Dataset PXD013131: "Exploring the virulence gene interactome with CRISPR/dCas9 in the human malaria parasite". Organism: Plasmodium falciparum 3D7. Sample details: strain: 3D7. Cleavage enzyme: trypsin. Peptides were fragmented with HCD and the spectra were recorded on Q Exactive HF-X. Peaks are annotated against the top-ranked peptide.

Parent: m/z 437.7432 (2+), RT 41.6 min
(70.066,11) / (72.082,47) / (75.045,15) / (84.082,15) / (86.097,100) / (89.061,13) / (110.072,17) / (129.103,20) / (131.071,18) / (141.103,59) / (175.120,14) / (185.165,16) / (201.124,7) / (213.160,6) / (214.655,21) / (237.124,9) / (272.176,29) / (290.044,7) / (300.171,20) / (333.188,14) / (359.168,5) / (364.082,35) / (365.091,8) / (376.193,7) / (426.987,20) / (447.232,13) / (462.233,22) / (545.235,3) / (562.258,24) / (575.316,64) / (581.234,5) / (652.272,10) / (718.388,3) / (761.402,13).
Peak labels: y1 at 175.120; y3 at 333.188; y4 at 462.233; y5 at 575.316; y6 at 761.402; b2 at 300.171; a2 at 272.176; imm L/I at 86.097
Hits:
1) IWIESAR, confident
Modified residues: none
Elemental formula: C40H63N11O11
Calculated mass: 873.4709 Da
Precursor mass error: +1.1 ppm
Matched intensity: 40%
Cleavages seen: 5 of 6
Protein: Glideosome-associated connector (PF3D7_1361800, A0A5K1K8J3)
Protein positions: 624-630
Observed mass: 873.472 Da